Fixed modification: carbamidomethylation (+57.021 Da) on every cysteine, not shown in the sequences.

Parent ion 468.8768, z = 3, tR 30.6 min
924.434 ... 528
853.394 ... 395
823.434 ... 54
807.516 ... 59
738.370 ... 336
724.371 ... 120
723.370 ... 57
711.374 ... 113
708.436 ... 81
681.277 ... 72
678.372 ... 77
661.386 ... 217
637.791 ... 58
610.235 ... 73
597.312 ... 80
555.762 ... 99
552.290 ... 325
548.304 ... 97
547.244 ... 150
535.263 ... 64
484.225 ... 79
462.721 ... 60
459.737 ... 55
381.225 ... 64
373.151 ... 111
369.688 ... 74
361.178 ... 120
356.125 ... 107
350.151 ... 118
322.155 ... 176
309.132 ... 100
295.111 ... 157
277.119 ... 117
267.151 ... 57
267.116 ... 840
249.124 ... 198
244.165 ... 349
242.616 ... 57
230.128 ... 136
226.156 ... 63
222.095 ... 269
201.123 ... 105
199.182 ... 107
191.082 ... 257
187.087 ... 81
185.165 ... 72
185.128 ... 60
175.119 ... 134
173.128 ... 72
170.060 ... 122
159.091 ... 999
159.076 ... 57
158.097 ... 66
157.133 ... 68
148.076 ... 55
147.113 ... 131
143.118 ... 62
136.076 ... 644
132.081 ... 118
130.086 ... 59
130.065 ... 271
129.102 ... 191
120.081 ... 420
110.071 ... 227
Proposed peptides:
  MYWADWGNHPK, near certain, 99%
Calculated mass: 1403.6081 Da
Mass error: +0.3 ppm
Intensity explained: 59%
Cleavages seen: 8 of 10
Precursor neutral mass: 1403.609 Da
Residues the ladder does not order: M1-Y2, G7-N8
Annotation:
| m/z | ion |
|---|---|
| 110.07 | imm H |
| 129.10 | y1-H2O |
| 130.09 | y1-NH3 |
| 136.08 | imm Y |
| 147.11 | y1 |
| 159.09 | imm W |
| 226.16 | y2-H2O |
| 244.17 | y2 |
| 267.12 | a2 |
| 295.11 | b2 |
| 309.13 | internal-GNH |
| 322.16 | internal-YW-CO |
| 350.15 | internal-YW |
| 361.18 | y6-NH3²⁺ |
| 369.69 | y6²⁺ |
| 373.15 | internal-WAD |
| 381.23 | y3 |
| 462.72 | y8²⁺ |
| 535.26 | y5-NH3 |
| 547.24 | y9-NH3²⁺ |
| 552.29 | y5 |
| 555.76 | y9²⁺ |
| 738.37 | y6 |
| 853.39 | y7 |
| 924.43 | y8 |

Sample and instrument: Source species: Scophthalmus maximus. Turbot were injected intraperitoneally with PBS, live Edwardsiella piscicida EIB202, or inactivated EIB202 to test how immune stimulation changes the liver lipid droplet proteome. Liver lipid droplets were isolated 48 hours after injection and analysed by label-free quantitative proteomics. Sample conditions: material: liver lipid droplets; time: 48 hours post-injection; treatment: PBS injection (control). The digestion used trypsin. Instrument: Q Exactive HF; fragmentation: HCD.